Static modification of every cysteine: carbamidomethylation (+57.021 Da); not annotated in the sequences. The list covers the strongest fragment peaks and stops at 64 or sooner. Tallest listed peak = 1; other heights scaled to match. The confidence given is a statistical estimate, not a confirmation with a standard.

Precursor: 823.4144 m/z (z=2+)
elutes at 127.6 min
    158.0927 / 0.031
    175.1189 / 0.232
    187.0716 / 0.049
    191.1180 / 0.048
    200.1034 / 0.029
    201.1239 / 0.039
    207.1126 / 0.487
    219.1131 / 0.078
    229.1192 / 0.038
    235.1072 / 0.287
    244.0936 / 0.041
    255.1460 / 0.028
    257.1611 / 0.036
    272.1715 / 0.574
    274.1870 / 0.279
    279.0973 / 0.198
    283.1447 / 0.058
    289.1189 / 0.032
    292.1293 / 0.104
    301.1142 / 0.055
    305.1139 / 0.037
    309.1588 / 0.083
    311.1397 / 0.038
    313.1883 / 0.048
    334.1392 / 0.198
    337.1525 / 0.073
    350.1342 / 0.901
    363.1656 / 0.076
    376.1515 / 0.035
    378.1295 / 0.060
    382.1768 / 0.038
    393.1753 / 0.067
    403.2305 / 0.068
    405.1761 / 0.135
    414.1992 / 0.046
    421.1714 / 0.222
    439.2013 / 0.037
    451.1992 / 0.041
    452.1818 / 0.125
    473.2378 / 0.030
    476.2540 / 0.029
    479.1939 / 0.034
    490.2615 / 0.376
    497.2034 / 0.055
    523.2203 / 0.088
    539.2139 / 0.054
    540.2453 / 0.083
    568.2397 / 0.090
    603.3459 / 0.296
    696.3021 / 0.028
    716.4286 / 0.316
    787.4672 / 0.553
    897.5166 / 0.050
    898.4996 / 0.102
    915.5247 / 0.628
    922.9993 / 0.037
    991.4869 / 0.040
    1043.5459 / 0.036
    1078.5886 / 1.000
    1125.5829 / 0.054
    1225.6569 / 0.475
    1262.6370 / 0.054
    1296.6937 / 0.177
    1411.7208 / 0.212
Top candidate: AYDAFYQALISEVR (almost certain, 99%)
PTMs: none
Elemental formula: C76H112N18O23
Theoretical neutral mass: 1644.8148 Da
Intensity explained: 81%
Bonds covered: 12 of 13
Source protein: Transcriptional regulator, AsnC family (SPO2631, Q5LQ65)
Taxon: Ruegeria pomeroyi
Precursor neutral mass: 1644.814 Da
Assigned peaks: y1 175.12; y2 274.19; y3 403.23; y4 490.26; y5 603.35; y6 716.43; y7 787.47; y8 915.52; y9 1078.59; y10 1225.66; y11 1296.69; y12 1411.72; b2 235.11; b3 350.13; b4 421.17; b5 568.24; y1-NH3 158.09; y2-NH3 257.16; y4-NH3 473.24; y8-H2O 897.52; y8-NH3 898.50; a2 207.11; a4 393.18; a5 540.25; internal DA 187.07; internal AF-CO 191.12; internal QA 200.10; internal IS 201.12; internal AF 219.11; internal EV 229.12; internal YD 279.10; internal FY-CO 283.14; internal YQ 292.13; internal FY 311.14; internal QAL 313.19; internal DAF 334.14; internal YQA 363.17; internal AFY 382.18; internal YDAF 497.20

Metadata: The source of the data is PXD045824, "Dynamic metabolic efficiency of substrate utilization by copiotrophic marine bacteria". Species in the dataset: Alteromonas macleodii and Ruegeria pomeroyi DSS-3. Sample conditions: strain: DSS-3; material: cells; medium: acetate. Digestion was done with trypsin. MS instrument: Orbitrap Fusion.